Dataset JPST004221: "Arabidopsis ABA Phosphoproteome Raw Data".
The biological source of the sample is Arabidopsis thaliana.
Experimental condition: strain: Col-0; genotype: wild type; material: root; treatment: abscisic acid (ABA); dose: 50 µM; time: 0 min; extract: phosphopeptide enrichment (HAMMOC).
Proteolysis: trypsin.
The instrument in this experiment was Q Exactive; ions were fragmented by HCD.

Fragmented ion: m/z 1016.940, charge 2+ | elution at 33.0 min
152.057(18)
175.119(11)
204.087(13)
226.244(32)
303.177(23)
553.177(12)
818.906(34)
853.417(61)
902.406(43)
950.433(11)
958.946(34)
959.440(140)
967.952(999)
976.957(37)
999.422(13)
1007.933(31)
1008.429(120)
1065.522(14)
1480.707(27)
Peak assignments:
  175.119 y1
  303.177 y2
  1480.707 y13
  818.906 y14^2
  902.406 y15^2
  553.177 b4
  853.417 y15-98^2
  967.952 p-98^2
  1007.933 p-18^2
  1008.429 p-17^2
ID: NDS(+79.97)RPSQSSTFVQSEQR
Probability: 90%
Monoisotopic mass: 2031.8647 Da | Intensity explained: 81% | Backbone bonds with an ion: 5 of 16 | Precursor neutral mass: 2031.865 Da | Stretches of unproven order: N1-D2, P5-E15